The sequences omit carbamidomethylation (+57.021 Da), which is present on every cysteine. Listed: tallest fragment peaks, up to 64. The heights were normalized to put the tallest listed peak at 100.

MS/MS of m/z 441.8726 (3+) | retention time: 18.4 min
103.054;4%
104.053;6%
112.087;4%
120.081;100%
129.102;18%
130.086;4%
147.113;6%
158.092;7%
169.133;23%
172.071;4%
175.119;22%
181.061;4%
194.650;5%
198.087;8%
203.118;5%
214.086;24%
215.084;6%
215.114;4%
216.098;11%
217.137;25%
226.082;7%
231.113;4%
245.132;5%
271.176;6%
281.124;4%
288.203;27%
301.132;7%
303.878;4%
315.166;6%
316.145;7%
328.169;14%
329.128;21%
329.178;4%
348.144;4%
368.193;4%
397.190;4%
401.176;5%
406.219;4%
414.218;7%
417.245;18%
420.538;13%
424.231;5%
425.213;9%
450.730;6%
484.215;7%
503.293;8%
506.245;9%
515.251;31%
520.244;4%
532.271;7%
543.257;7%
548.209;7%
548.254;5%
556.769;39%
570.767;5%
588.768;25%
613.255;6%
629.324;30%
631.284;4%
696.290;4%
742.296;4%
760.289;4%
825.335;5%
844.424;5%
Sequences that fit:
- FM(+15.99)ERDPDELR [99%]
Modified residues: oxidation on M2; Calculated mass: 1322.5925 Da; Share of listed intensity explained: 55%; Source protein: Ubiquitin carboxyl-terminal hydrolase isozyme L3 (UCHL3, P15374); Measured neutral mass: 1322.596 Da; Order not fixed by the main ion series: R4-D5
Peaks accounted for:
- 120.081: imm F
- 556.769: y9-CH4SO^2
- 515.251: y8^2
- 629.324: y5
- 288.203: y2
- 588.768: y9^2
- 175.119: y1
- 417.245: y3
- 420.538: p-CH4SO^3
- 506.245: y8-H2O^2
- 158.092: y1-NH3
- 532.271: y4
- 484.215: internal RDPD
- 548.209: internal M(+15.99)ERD
- 450.730: y7^2
- 315.166: y5^2
- 271.176: y2-NH3
- 104.053: imm M
- 401.176: internal ERD
- 231.113: b2-CH4SO
- 631.284: b5-CH4SO
- 348.144: b5^2
- 112.087: imm R-NH3

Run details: The material is from Homo sapiens. The sample: material: right atrium biopsy; clinical group: mitral valve regurgitation; fraction: 7. The enzyme used for digestion was trypsin. Spectra were acquired by HCD fragmentation; the instrument was Q Exactive.